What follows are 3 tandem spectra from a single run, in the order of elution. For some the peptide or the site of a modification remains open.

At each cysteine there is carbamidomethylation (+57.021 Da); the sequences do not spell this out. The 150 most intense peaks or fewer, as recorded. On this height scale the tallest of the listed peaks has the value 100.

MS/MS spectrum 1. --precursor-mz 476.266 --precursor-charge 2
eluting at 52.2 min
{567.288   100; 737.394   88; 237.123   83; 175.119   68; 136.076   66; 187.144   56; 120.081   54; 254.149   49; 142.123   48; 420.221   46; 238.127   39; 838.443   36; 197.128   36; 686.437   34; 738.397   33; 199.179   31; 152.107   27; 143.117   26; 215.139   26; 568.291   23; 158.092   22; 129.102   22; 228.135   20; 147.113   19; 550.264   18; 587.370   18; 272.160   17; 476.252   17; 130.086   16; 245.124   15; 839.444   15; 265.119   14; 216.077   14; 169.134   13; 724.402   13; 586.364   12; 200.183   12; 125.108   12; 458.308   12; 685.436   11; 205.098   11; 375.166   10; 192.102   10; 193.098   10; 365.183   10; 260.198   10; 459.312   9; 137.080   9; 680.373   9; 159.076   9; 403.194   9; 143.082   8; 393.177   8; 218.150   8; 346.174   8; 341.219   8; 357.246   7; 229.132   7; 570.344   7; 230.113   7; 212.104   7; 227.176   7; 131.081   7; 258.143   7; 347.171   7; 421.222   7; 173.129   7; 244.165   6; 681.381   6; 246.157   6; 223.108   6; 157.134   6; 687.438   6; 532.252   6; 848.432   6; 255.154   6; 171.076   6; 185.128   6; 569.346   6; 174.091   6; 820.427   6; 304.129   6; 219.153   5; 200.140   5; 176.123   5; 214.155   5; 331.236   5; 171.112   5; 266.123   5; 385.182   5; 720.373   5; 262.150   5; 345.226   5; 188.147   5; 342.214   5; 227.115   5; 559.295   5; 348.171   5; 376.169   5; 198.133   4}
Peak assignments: 175.119 y1 +R, 262.150 y2 +S, 420.221 y4 +GT, 567.288 y5 +F, 680.373 y6 +I, 737.394 y7 +G, 838.443 y8 +T, 215.139 b2 +LT, 272.160 b3 +G, 158.092 y1-NH3, 245.124 y2-NH3, 346.174 y3-NH3, 403.194 y4-NH3, 550.264 y5-NH3, 720.373 y7-NH3, 820.427 y8-H2O, 197.128 b2-H2O, 254.149 b3-H2O, 187.144 a2, 244.165 a3, 131.081 internal-TG-CO, 143.117 internal-GI-CO, 159.076 internal-TG, 171.112 internal-GI, 205.098 internal-FG, 393.177 internal-FGTS, 120.081 immonium F, 176.123 y1 13C, 188.147 a2 13C, 198.133 b2-H2O 13C, 255.154 b3-H2O 13C, 421.222 y4 13C, 568.291 y5 13C, 681.381 y6 13C, 738.397 y7 13C, 839.444 y8 13C
Sequence: LTGIFGTSR
Match confidence: 0.99
Close rivals: nothing close

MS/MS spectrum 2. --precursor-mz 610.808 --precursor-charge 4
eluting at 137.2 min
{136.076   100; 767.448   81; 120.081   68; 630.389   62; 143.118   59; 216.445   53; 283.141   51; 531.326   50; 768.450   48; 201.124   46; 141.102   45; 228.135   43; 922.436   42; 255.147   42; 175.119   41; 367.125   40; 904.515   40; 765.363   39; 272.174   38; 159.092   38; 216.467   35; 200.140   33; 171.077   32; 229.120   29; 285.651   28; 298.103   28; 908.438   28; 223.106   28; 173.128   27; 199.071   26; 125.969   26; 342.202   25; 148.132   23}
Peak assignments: 175.119 y1 +R, 531.326 y5, 630.389 y6 +V, 767.448 y7 +H, 904.515 y8 +H, 298.103 b3-H2O, 283.141 internal-PAN, 136.076 immonium Y, 768.450 y7 13C
Sequence: EGESLYSPANIMLMHHVTAALR
Match confidence: 0.60
Close rivals: nothing close

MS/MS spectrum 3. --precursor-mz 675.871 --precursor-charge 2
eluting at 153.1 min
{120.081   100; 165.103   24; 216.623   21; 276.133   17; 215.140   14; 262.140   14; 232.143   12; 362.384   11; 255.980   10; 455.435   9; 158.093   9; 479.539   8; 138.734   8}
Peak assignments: 262.140 y2 +DK, 276.133 b2 +FQ, 215.140 internal-TL, 120.081 immonium F
Sequence: FQTLLIEMLDK
Match confidence: 0.60
Close rivals: nothing close

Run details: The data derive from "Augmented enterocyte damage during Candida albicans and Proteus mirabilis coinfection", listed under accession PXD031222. The study's record names Candida albicans and Proteus mirabilis HI4320. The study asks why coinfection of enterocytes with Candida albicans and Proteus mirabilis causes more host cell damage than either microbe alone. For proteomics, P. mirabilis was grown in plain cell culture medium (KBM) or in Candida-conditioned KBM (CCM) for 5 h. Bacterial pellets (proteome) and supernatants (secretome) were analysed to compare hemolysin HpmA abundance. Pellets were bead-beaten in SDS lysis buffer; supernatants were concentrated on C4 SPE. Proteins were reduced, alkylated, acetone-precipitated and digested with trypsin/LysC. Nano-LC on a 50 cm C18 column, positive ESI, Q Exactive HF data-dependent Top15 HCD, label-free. Conditions of this sample: strain: HI4320; medium: KBM cell culture medium; treatment: none (unconditioned medium); time: 5 h. Proteolysis was carried out with trypsin. Which instrument? Q Exactive HF.